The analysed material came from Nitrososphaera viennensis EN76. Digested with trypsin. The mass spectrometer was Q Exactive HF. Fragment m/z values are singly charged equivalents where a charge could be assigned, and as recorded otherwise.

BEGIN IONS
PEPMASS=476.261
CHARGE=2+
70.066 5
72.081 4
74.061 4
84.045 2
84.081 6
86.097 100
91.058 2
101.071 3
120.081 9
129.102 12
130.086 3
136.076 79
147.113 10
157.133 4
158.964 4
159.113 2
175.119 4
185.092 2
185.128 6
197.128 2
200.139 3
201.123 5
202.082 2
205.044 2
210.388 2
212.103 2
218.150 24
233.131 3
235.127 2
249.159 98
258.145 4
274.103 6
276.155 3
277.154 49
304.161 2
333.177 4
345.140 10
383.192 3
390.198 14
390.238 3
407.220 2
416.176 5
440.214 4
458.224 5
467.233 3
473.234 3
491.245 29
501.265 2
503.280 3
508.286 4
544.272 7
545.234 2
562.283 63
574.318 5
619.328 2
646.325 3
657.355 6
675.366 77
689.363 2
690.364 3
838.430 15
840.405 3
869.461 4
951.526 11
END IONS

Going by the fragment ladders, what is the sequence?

Precursor m/z = 476.261, charge = 2+, neutral mass = 950.507 Da.

y ladder (C-terminus first), start = water + proton (19.018):
y1 147.113: +128.095 = K
y2 218.150: +71.037 = A
y3 333.177: +115.027 = D
y4 390.198: +57.021 = G
y5 491.245: +101.047 = T
y6 562.283: +71.038 = A
y7 675.366: +113.083 = L/I
y8 838.430: +163.064 = Y
Mass difference, last y ion to MH+: 113.08 = L/I

b series from the N-terminal end, starting value H+ (1.007):
b2 277.154: +276.147 = a gap that fits L/I + Y (order open)
b3 390.238: +113.084 = L/I

The assignment is LYIATGDAK, and calculation gives its mass as 950.507 Da. Note that the steps do not separate L from I.

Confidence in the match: near certain, 99%
Peak labels: y(1)+ +K 147.113; y(2)+ +A 218.150; y(3)+ +D 333.177; y(4)+ +G 390.198; y(5)+ +T 491.245; y(6)+ +A 562.283; y(7)+ +I 675.366; y(8)+ +Y 838.430; b(2)+ +LY 277.154; b(3)+ +I 390.238; y(1)-H2O+ 129.102; y(1)-NH3+ 130.086; y(2)-H2O+ 200.139; y(2)-NH3+ 201.123; y(5)-H2O+ 473.234; y(6)-H2O+ 544.272; y(7)-H2O+ 657.355; a(2)+ 249.159; internal-IA-CO 157.133; internal-IA 185.128; internal-TGD 274.103; internal-ATGD 345.140; imm(T) 74.061; imm(K-NH3) 84.081; imm(L/I) 86.097; imm(Y) 136.076